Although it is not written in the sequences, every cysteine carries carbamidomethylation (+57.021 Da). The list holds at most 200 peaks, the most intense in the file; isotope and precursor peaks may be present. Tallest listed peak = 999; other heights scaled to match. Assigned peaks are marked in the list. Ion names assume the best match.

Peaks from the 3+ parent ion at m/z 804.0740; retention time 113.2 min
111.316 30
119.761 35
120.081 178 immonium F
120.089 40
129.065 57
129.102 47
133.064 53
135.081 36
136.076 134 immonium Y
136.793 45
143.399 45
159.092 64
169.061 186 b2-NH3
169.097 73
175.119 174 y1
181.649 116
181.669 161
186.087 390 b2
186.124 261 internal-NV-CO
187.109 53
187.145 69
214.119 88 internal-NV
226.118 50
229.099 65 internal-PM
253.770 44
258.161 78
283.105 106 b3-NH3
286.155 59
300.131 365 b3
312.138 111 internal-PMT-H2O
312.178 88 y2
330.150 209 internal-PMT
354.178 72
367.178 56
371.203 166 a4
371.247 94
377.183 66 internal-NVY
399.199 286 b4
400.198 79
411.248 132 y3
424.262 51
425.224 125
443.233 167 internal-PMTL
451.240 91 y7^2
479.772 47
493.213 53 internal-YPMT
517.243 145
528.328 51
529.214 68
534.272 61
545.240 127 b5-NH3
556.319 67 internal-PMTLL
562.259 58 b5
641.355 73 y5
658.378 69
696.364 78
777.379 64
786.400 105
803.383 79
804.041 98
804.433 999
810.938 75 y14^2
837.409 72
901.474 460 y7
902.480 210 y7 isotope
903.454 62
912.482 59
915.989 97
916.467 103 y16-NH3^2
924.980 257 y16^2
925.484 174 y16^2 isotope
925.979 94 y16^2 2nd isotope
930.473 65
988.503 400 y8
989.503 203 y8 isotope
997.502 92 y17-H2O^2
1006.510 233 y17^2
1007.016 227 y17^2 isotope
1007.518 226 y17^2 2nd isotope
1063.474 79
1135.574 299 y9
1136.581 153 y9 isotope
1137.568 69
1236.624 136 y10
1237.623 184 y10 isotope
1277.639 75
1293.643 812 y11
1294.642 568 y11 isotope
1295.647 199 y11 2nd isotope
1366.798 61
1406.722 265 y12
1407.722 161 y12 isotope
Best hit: GQNVYPMTLLGTFSPYMVVHR 0.99
Elemental formula: C110H168N28O29S2
Theoretical neutral mass: 2409.1973 Da
Mass error: +1.2 ppm
Source protein: Alcohol dehydrogenase B (adhB, P9WQC7)
Precursor neutral mass: 2409.200 Da

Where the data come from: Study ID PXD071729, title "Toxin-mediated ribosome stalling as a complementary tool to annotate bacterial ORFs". Sample: Mycobacterium tuberculosis H37Rv. Protease: trypsin. Measurements were performed with Orbitrap Eclipse as the instrument.